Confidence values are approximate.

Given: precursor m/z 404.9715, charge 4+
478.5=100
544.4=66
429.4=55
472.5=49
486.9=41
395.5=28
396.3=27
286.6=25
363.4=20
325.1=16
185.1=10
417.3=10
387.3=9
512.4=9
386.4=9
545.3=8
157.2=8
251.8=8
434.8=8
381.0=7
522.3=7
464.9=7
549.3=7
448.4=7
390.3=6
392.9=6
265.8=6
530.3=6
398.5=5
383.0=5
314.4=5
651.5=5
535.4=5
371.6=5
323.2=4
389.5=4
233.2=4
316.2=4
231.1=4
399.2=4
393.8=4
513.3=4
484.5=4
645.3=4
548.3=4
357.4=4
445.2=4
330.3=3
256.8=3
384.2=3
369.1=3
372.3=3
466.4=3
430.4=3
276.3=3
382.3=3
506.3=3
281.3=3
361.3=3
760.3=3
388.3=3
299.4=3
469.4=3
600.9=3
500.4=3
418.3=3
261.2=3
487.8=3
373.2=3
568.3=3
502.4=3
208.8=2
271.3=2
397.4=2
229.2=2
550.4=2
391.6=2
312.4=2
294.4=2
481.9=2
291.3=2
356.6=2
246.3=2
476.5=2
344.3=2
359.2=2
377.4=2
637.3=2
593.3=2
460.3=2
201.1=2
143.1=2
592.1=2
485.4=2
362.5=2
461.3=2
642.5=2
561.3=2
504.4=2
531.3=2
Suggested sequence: AIMTLDDPSEIKKR
How sure: 99%
Formula: C69H121N19O23S; Error: -2.1 ppm; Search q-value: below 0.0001; Species: Magallana gigas
Fragment ions: [(157.2, "a2 or y1-H2O"), (185.1, "b2"), (286.6, "y7+++"), (316.2, "b3"), (325.1, "y8+++"), (363.4, "y9+++"), (417.3, "b4"), (418.3, "b4 13C"), (429.4, "y7++ or b8++"), (472.5, "b9++ or y12-H2O+++"), (478.5, "y12+++"), (486.9, "y8++"), (512.4, "b5-H2O"), (513.3, "b5-H2O 13C"), (530.3, "b5"), (531.3, "b5 13C"), (544.4, "y4"), (545.3, "y4 13C"), (645.3, "b6")]

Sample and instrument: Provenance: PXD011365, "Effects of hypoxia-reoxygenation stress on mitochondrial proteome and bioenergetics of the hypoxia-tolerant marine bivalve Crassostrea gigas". The sample is from Magallana gigas. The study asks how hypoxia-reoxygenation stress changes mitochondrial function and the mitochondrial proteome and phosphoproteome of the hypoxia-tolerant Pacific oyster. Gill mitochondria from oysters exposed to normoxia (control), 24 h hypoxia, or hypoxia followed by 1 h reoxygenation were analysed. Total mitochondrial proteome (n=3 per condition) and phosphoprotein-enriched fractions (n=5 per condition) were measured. Protease used: trypsin. Expect fragment mass errors of up to 0.5 m/z.